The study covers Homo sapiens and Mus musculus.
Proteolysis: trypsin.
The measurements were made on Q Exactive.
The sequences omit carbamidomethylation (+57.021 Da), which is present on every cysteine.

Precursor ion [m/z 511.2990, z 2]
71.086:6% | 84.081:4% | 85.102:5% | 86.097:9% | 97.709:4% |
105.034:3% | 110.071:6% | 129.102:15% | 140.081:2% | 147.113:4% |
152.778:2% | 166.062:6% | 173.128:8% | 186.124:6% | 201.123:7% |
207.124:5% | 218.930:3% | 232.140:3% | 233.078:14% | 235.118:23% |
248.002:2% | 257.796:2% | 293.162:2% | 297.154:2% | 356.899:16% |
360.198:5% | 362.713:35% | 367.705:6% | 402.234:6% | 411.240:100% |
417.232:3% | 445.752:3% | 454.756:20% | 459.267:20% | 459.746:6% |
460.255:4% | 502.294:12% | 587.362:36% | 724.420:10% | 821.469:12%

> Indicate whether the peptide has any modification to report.
No, none.

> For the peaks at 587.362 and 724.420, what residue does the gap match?
For a gap of 137.058, the match is histidine (H), with residue mass 137.059.

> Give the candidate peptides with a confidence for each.
  LSPHKVQGR (99%)

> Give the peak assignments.
84.081 = K-NH3 immonium; 86.097 = L/I immonium; 110.071 = H immonium; 173.128 = a2; 201.123 = b2; 207.124 = internal-PH-CO; 232.140 = y2; 235.118 = internal-PH; 360.198 = y3; 362.713 = y6²⁺; 411.240 = y7²⁺; 445.752 = y8-H2O²⁺; 454.756 = y8²⁺; 459.267 = y4; 502.294 = prec-H2O²⁺; 587.362 = y5; 724.420 = y6; 821.469 = y7

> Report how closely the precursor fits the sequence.
Taking 511.2987 as the calculated m/z, the error equals +0.6 ppm.

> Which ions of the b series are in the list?
b2.

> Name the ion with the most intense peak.
The ion y7²⁺ gives the peak at m/z 411.240; it corresponds to the last 7 residues (PHKVQGR), charge 2+.

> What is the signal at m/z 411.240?
m/z 411.240 = y7²⁺; the last 7 residues (PHKVQGR), charge 2+.